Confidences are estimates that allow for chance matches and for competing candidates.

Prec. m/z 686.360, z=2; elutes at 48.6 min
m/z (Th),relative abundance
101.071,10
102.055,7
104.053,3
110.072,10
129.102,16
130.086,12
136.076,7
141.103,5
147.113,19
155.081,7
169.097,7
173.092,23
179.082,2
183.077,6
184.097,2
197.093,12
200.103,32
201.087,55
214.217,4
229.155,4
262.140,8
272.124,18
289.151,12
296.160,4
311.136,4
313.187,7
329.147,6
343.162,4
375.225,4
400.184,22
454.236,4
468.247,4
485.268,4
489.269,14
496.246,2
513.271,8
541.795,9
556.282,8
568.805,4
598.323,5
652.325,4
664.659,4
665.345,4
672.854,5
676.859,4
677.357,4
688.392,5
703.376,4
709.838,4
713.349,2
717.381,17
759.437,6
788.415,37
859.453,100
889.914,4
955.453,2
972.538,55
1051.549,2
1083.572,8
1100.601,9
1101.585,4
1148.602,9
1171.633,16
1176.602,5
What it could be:
1. AEAQIAAK(+100.02)NLDK (confidence 0.90)
Chemical formula: C58H98N16O22
Calculated monoisotopic mass: 1370.7042 Da
Share of listed intensity explained: 75%
Bond coverage: 10 of 11
Source protein: Aspartate aminotransferase, mitochondrial (Got2, P05202)
Protein positions: 83-94
Order not shown by the fragments: A1-E2
Annotation: y_1+ +K at 147.11, y_2+ +D at 262.14, y_3+ +L at 375.23, y_4+ +N at 489.27, y_5+ +K(+100.02) at 717.38, y_6+ +A at 788.42, y_7+ +A at 859.45, y_8+ +I at 972.54, y_9+ +Q at 1100.60, y_10+ +A at 1171.63, b_2+ +AE at 201.09, b_3+ +A at 272.12, b_4+ +Q at 400.18, b_5+ +I at 513.27, y_1-H2O+ at 129.10, y_1-NH3+ at 130.09, y_9-NH3+ at 1083.57, y_9-H2O++ at 541.80, b_2-H2O+ at 183.08, b_5-NH3+ at 496.25, a_2+ at 173.09, precursor-H2O++ at 677.36, internal AQ at 200.10, internal EAQ-H2O at 311.14, internal AQI at 313.19, internal EAQ at 329.15, internal K(+100.02)N at 343.16, immonium Q at 101.07, immonium E at 102.06

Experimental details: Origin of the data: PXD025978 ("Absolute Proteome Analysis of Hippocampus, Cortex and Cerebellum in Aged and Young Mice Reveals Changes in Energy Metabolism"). This sample is of Mus musculus origin. Digestion was done with trypsin. Precursors were fragmented using HCD; instrument: Q Exactive HF.